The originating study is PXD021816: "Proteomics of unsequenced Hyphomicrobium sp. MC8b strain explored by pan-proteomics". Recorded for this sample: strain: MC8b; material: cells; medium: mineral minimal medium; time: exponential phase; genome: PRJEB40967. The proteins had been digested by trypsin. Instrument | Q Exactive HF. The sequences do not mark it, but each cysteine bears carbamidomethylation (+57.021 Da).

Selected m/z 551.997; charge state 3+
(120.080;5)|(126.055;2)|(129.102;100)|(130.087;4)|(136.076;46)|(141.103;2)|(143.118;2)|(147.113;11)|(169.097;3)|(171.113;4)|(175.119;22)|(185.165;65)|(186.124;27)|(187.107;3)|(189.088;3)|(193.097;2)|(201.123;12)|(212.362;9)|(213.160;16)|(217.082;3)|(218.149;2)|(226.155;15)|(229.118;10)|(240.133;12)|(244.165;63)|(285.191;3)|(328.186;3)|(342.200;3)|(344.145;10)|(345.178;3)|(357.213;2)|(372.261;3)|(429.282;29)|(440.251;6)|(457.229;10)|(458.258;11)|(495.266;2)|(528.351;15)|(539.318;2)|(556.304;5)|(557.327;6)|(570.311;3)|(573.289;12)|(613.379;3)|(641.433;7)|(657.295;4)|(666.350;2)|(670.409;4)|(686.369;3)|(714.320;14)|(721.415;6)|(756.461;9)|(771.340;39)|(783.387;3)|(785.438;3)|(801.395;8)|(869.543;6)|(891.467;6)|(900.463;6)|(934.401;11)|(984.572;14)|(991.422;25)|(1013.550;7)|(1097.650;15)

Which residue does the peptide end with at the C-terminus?
Residue: lysine (K).

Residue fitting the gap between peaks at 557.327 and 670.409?
The peaks are 113.082 apart, matching leucine or isoleucine (L/I) with residue mass 113.084.

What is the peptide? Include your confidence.
IVSEKLDIDLVGKPK
Confidence: almost certain
Next best: none close

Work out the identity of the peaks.
129.102: y1-H2O
130.087: y1-NH3
147.113: y1
185.165: a2
213.160: b2
226.155: y2-H2O
244.165: y2
285.191: int(VGK)
328.186: int(DLV)
342.200: int(LDI)
344.145: int(DID)
345.178: int(SEK)
357.213: int(KLD)
372.261: y3
429.282: y4
457.229: int(LDID)
458.258: int(SEKL)
528.351: y5
539.318: b5-H2O
557.327: b5
613.379: y11²⁺
641.433: y6
670.409: b6
721.415: y13²⁺
756.461: y7
785.438: b7
869.543: y8
984.572: y9
1013.550: b9
1097.650: y10

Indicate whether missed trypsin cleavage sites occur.
After K5; 1 in total.